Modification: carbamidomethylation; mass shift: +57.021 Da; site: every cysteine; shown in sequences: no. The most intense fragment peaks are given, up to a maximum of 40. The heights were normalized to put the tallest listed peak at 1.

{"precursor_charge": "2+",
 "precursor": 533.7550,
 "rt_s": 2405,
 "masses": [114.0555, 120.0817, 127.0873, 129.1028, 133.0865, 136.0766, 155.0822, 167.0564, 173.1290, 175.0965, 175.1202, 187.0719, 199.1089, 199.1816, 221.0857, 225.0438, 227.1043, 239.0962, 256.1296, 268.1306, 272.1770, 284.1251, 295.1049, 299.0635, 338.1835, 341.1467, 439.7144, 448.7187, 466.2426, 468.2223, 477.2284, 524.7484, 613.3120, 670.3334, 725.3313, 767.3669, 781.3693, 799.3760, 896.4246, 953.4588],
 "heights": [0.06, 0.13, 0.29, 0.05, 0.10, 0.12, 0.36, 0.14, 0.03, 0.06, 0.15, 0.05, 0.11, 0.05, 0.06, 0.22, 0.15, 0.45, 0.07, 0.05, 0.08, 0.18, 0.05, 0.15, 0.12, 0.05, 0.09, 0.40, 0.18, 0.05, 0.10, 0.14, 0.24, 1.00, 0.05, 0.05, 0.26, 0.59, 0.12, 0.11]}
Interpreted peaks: 175.1202 is y1 +R; 338.1835 is y2 +Y; 466.2426 is y3 +Q; 613.3120 is y4 +F; 670.3334 is y5 +G; 799.3760 is y6 +E; 896.4246 is y7 +P; 448.7187 is y7++; 953.4588 is y8 +G; 477.2284 is y8++; 114.0555 is b1 +[Acetyl]-A; 268.1306 is b3 +GP; 781.3693 is y6-H2O; 439.7144 is y7-H2O++; 468.2223 is y8-H2O++; 524.7484 is p-H2O++; 127.0873 is internal GP-CO; 155.0822 is internal GP; 187.0719 is internal EG; 199.1089 is internal PE-CO; 227.1043 is internal PE; 284.1251 is internal GPE; 341.1467 is internal GPEG; 120.0817 is immonium F; 136.0766 is immonium Y
Potential peptides:
* [Acetyl]-AGPEGFQYR (prob. 0.99)
Chemical formula: C48H67N13O15 | Calculated monoisotopic mass: 1065.4880 Da | Mass error: +7.0 ppm | Matched intensity: 76% | Order not shown by the fragments: none

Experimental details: Sampled organism(s): Homo sapiens. Digestion of the proteins employed trypsin. Fragmentation was done with HCD.